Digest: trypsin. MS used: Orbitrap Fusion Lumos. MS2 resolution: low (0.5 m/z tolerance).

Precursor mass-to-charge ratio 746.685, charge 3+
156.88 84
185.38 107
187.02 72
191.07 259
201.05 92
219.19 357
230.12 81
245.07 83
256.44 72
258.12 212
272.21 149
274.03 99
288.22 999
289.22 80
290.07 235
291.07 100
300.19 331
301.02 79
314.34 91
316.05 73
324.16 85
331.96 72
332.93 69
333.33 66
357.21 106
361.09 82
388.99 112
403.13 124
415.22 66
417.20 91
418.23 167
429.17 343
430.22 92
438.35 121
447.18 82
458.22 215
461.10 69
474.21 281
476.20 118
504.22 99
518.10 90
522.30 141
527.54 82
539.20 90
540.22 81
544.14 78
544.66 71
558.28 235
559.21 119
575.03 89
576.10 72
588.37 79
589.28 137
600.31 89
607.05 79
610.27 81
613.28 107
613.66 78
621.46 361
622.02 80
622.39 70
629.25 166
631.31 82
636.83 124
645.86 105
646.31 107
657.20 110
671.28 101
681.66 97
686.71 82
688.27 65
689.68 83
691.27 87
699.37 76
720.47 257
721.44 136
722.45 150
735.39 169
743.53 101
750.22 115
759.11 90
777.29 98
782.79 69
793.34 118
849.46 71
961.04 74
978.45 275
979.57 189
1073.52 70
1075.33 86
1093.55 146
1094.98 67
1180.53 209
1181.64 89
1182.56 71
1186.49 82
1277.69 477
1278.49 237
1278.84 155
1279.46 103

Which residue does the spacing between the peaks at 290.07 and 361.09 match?
That is a gap of 71.02, so it matches alanine (A) (residue mass 71.04).

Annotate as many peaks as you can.
a(2) at 191.07, b(2)-H2O at 201.05, b(2) at 219.19, b(3)-H2O at 272.21, y(2) at 288.22, b(3) at 290.07, b(4) at 361.09, y(3) at 403.13, b(5)-H2O at 458.22, y(4) at 474.21, b(5) at 476.20, y(5) at 621.46, b(13)-H2O++ at 622.02, b(7)-H2O at 688.27, y(6) at 720.47, y(6) isotope at 721.44, b(8) at 777.29, y(7) at 849.46, y(8) at 978.45, y(8) isotope at 979.57, y(9) at 1093.55, y(10) at 1180.53, y(10) isotope at 1181.64, y(11) at 1277.69, y(11) isotope at 1278.49

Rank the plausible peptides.
SMAADVMAALPSDEEVFADLR (confidence 99%)

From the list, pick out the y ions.
y2, y3, y4, y5, y6, y7, y8, y9, y10 and y11.

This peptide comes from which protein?
Uncharacterized protein (CHLRE_16g659950v5, A8J8M5), residues 229 to 249.